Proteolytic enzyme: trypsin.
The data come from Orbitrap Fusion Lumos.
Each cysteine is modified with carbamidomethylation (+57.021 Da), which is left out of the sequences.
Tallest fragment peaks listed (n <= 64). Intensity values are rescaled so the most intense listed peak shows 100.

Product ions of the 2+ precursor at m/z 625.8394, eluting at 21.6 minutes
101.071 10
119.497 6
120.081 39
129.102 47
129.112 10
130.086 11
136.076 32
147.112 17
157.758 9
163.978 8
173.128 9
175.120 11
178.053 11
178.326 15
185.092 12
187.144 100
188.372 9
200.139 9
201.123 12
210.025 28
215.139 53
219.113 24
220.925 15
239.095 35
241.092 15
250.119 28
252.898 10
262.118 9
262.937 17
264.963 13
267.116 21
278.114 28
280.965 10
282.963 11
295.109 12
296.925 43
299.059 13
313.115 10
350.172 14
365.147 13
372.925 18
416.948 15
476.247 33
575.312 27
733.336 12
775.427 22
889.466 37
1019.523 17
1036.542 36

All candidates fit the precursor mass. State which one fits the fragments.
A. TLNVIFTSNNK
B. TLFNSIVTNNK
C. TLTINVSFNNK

The answer is B. Looking at matched b and y ions, we get 4 for A, 7 for B and 4 for C.

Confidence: 0.99
Annotation:
mz,ion
187.14,a2
215.14,b2
129.10,y1-H2O
120.08,F immonium
889.47,y8
1036.54,y9
476.25,b4
575.31,y5
775.43,b7
1019.52,y9-NH3
147.11,y1
130.09,y1-NH3